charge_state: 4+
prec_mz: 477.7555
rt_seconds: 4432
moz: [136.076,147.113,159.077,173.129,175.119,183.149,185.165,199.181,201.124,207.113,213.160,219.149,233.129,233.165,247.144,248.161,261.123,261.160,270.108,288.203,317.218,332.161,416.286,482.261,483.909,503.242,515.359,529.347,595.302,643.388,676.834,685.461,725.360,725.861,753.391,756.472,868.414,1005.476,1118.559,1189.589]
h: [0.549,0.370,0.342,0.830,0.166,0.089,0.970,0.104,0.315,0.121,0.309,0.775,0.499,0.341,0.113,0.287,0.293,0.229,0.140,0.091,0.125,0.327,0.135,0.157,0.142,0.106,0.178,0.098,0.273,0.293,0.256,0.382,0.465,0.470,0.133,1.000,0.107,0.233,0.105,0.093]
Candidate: VLFVPYALHDRDAYTK
Estimated confidence: 0.99
Modified residues: none; Elemental formula: C90H134N22O24; Calculated mass: 1906.9941 Da; Error: -0.6 ppm; Cleavages seen: 11 of 15; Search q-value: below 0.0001; From protein: Alpha-aspartyl dipeptidase (si:dkey-69o16.5, A0A8C4EN86); Organism: Dicentrarchus labrax; Precursor neutral mass: 1906.993 Da
Ion assignments: 136.076: immonium Y, 147.113: y1, 185.165: a2, 213.160: b2, 248.161: y2, 332.161: internal-PYA, 482.261: y4, 483.909: y12³⁺, 503.242: y8²⁺, 595.302: y10²⁺, 676.834: y11²⁺, 725.360: y12²⁺, 725.861: y12²⁺+i, 753.391: y6, 868.414: y7, 1005.476: y8, 1118.559: y9, 1189.589: y10

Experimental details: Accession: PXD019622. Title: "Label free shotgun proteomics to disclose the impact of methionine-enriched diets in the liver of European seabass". Taxonomy: Dicentrarchus labrax. Experimental condition: material: liver; time: 85 days of feeding. The sample was digested using trypsin. Acquisition instrument: Q Exactive.